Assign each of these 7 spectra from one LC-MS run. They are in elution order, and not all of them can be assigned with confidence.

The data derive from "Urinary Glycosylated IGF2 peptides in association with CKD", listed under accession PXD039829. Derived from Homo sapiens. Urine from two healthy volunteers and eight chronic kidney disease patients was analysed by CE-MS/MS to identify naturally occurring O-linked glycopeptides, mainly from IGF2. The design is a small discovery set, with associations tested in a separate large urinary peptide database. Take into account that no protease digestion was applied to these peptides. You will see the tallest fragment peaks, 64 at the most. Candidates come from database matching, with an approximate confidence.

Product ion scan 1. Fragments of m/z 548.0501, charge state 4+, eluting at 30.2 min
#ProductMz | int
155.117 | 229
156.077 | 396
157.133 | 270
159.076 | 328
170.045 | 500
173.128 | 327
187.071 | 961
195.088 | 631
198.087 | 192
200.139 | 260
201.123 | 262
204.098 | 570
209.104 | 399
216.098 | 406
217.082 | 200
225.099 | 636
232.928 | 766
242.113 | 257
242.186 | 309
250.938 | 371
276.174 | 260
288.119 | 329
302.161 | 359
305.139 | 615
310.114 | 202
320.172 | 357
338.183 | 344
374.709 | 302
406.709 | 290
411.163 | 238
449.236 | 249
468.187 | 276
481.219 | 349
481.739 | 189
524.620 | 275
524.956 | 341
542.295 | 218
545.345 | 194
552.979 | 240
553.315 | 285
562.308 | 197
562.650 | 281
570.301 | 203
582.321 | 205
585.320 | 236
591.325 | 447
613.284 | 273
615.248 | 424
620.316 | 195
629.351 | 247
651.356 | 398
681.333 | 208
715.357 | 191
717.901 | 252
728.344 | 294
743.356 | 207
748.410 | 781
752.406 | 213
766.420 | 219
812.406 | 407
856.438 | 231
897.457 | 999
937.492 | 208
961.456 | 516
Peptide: LSHGSAQVKGHGKKVADALTNA (0.60)
Explained peaks: 204.10: y2+ | 201.12: b2+ | 338.18: b3+ | 681.33: b7+ | 591.33: b18+++ | 187.07: y2-NH3+ | 288.12: y3-NH3+ | 320.17: b3-H2O+ | 173.13: a2+

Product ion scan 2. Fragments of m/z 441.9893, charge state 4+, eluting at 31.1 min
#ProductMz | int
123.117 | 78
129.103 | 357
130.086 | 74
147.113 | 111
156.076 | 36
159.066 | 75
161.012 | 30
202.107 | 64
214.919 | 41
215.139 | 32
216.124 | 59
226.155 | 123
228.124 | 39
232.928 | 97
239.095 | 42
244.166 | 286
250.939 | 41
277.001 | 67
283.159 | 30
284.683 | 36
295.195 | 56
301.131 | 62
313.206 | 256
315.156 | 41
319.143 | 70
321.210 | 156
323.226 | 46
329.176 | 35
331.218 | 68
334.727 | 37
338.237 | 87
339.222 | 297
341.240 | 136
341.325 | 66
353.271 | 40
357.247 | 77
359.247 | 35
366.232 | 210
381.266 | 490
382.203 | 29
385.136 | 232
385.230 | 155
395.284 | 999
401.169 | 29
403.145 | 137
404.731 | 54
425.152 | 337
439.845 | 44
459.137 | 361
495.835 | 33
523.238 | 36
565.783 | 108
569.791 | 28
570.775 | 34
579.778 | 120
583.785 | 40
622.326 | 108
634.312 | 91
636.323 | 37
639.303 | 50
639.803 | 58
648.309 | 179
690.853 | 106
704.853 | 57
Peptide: LENEDRRSASLHLPK (0.90)
Matched intensity: 18%; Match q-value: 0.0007; Organism: Homo sapiens
Explained peaks: 147.11: y1+ | 244.17: y2+ | 357.25: y3+ | 579.78: b10++ | 636.32: b11++ | 704.85: b12++ | 129.10: y1-H2O+ | 130.09: y1-NH3+ | 226.16: y2-H2O+ | 570.78: b10-H2O++ | 215.14: a2+

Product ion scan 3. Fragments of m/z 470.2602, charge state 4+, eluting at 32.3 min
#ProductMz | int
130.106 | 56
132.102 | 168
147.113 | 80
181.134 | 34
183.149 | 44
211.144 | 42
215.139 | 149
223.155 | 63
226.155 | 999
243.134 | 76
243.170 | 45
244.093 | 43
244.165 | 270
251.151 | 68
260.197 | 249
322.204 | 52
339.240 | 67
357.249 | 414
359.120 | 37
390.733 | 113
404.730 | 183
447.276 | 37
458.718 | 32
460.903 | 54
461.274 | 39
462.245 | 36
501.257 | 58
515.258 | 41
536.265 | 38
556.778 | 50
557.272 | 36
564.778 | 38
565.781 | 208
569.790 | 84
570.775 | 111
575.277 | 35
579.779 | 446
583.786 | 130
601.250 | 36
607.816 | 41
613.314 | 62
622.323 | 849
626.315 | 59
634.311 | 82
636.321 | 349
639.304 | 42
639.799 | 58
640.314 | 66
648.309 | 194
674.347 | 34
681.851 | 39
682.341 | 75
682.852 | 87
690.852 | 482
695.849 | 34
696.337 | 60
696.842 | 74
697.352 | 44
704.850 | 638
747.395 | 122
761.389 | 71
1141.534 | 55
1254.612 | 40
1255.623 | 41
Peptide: LENEDRRSASLHLPKL (0.99)
Matched intensity: 38%; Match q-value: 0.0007; Organism: Homo sapiens
Explained peaks: 132.10: y1+ | 260.20: y2+ | 357.25: y3+ | 243.13: b2+ | 601.25: b5+ | 536.27: b9++ | 579.78: b10++ | 636.32: b11++ | 704.85: b12++ | 761.39: b13++ | 243.17: y2-NH3+ | 339.24: y3-H2O+ | 1141.53: b10-NH3+ | 570.78: b10-H2O++ | 1254.61: b11-NH3+ | 695.85: b12-H2O++ | 696.34: b12-NH3++ | 215.14: a2+ | 359.12: internal NED | 696.84: b12-NH3++ isotope | 1255.62: b11-NH3+ isotope

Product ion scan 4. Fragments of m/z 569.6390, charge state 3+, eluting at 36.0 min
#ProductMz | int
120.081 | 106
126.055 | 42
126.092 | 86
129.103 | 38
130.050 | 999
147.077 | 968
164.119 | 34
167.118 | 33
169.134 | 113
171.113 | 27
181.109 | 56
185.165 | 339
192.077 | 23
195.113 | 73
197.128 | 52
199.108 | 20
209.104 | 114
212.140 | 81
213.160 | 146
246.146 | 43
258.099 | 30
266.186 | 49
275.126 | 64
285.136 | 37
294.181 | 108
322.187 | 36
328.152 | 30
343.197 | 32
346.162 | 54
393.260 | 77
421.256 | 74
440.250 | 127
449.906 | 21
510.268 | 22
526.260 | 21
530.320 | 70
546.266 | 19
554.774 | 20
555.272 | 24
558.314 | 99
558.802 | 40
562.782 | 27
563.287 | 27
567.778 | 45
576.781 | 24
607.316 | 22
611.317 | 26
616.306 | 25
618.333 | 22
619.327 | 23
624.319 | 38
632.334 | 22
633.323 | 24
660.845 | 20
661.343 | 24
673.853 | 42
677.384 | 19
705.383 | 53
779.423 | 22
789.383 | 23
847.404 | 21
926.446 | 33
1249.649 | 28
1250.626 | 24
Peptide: VLAHHFGKEFTPPVQ (0.99)
Matched intensity: 80%; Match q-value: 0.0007; Organism: Homo sapiens
Explained peaks: 147.08: y1+ | 246.15: y2+ | 343.20: y3+ | 440.25: y4+ | 213.16: b2+ | 421.26: b4+ | 558.31: b5+ | 705.38: b6+ | 130.05: y1-NH3+ | 266.19: b3-H2O+ | 1249.65: b11-H2O+ | 1250.63: b11-NH3+ | 673.85: b12-H2O++ | 185.17: a2+ | 393.26: a4+ | 530.32: a5+ | 677.38: a6+ | 167.12: internal PP-CO | 169.13: internal PV-CO | 171.11: internal TP-CO | 181.11: internal AH-CO | 195.11: internal PP | 197.13: internal PV | 199.11: internal TP | 209.10: internal AH | 275.13: internal HH | 285.14: internal HF | 294.18: internal PPV | 322.19: internal LAH | 346.16: internal AHH | 120.08: F immonium

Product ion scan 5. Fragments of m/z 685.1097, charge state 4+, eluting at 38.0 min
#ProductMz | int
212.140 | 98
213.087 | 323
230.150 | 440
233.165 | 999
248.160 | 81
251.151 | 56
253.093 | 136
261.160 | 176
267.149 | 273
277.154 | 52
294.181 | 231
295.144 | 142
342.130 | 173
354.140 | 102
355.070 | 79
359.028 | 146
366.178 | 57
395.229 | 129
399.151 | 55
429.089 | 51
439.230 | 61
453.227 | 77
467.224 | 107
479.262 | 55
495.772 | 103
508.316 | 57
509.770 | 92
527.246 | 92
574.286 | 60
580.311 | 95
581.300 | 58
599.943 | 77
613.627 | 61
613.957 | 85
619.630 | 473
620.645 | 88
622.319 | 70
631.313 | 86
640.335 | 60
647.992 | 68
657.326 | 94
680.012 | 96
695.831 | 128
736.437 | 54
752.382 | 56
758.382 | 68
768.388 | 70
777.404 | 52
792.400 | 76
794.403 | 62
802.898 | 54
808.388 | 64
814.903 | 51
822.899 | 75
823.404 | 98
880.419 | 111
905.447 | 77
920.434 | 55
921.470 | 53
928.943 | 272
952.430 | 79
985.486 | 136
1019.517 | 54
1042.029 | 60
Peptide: FLPDEGKLQHLENELTHDIITKF (0.90)
Matched intensity: 32%; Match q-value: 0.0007; Organism: Homo sapiens
Explained peaks: 294.18: y2+ | 395.23: y3+ | 508.32: y4+ | 261.16: b2+ | 622.32: b16+++ | 277.15: y2-NH3+ | 752.38: b13-H2O++ | 233.17: a2+ | 342.13: internal PDE | 354.14: internal THD | 366.18: internal HDI | 399.15: internal PDEG | 467.22: internal LTHD | 479.26: internal HDII | 527.25: internal PDEGK | 640.34: internal PDEGKL

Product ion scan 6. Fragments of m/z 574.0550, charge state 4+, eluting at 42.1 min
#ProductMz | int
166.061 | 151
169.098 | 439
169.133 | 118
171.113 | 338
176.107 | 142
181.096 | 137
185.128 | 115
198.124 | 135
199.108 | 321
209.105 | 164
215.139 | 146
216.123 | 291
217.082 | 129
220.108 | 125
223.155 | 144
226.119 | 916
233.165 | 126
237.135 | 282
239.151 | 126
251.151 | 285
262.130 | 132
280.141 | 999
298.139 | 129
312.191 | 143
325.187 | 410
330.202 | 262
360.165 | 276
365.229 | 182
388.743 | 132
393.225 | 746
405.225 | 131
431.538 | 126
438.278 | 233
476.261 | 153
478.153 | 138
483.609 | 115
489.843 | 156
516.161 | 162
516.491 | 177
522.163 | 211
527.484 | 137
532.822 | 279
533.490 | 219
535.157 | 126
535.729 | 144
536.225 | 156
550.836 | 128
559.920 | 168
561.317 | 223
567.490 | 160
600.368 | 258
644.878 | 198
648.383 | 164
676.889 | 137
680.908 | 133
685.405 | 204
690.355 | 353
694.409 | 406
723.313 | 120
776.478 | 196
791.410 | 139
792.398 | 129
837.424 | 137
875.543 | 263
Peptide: AAHLPAEFTPAVHASLDKFLAS (0.90)
Matched intensity: 21%; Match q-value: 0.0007; Organism: Homo sapiens
Explained peaks: 476.26: y9++ | 280.14: b3+ | 393.23: b4+ | 561.32: b6+ | 690.36: b7+ | 837.42: b8+ | 262.13: b3-H2O+ | 365.23: a4+
Likely co-fragmented peptide: VRYTKKVPQVSTPTL, charge 3, m/z 573.01; its peaks: 330.20: y3+ | 648.38: b5+ | 776.48: b6+ | 875.54: b7+

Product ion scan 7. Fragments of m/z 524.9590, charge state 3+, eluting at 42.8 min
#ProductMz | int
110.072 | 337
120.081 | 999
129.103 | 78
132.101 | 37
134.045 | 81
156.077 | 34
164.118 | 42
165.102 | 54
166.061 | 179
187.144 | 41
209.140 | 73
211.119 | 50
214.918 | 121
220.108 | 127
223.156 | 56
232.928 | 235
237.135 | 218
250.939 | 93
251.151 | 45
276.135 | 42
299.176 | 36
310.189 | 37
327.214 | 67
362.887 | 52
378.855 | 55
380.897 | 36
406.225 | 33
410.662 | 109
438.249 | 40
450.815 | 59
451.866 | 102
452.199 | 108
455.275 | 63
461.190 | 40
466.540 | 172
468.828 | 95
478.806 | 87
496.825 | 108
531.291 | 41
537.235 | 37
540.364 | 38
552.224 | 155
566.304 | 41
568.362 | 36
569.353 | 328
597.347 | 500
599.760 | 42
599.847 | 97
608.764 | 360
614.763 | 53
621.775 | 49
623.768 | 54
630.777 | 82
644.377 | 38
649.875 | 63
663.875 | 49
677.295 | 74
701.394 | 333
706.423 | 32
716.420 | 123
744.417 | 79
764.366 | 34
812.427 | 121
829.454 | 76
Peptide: ARVAAGAFQGLRQLD (0.99)
Matched intensity: 44%; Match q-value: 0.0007; Organism: Homo sapiens
Explained peaks: 134.05: y1+ | 531.29: y4+ | 644.38: y5+ | 701.39: y6+ | 829.45: y7+ | 327.21: b3+ | 597.35: b7+ | 299.18: b7++ | 744.42: b8+ | 599.85: b12++ | 663.88: b13++ | 812.43: y7-NH3+ | 406.23: y7-H2O++ | 211.12: b2-NH3+ | 310.19: b3-NH3+ | 569.35: a7+ | 716.42: a8+ | 276.14: internal GAF | 455.28: internal QGLR | 120.08: F immonium